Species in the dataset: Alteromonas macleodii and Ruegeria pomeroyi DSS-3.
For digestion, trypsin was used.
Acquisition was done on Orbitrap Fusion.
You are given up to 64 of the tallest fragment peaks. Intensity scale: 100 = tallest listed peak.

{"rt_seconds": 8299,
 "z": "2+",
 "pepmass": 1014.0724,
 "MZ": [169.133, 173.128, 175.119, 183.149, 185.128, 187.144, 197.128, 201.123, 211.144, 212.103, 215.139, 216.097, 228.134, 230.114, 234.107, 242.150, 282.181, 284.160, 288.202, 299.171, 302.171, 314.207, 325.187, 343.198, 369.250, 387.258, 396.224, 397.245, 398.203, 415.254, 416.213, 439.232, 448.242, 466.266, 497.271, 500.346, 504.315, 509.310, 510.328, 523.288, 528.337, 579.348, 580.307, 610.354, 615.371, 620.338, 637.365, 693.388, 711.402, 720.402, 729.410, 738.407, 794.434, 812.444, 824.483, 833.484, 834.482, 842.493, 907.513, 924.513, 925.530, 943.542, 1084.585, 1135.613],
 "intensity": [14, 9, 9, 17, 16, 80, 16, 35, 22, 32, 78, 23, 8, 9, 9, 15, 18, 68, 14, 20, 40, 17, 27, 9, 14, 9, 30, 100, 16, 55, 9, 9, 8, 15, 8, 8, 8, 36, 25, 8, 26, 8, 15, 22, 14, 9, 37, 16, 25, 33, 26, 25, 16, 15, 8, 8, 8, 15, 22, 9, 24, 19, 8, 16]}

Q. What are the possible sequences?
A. TISLISGGLTPLANLQTIAGS - confident

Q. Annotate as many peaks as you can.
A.
173.128 int IS-CO
183.149 int PL-CO
185.128 int LA
187.144 a2+
197.128 b2-H2O+
201.123 int IS
211.144 int PL
212.103 int QT-H2O
215.139 b2+
216.097 y3-H2O+
228.134 int NL
230.114 int QT
234.107 y3+
242.150 int LQ
282.181 int PLA
284.160 b3-H2O+
299.171 int LAN
302.171 b3+
314.207 int ISL
325.187 int LQT-H2O
343.198 int LQT
387.258 a4+
396.224 int PLAN
397.245 b4-H2O+
415.254 b4+
448.242 y5+
500.346 a5+
509.310 int PLANL
510.328 b5-H2O+
528.337 b5+
615.371 b6+
637.365 int PLANLQ
711.402 b8-H2O+
729.410 b8+
824.483 b9-H2O+
842.493 b9+
925.530 b10-H2O+
943.542 b10+
1084.585 y11+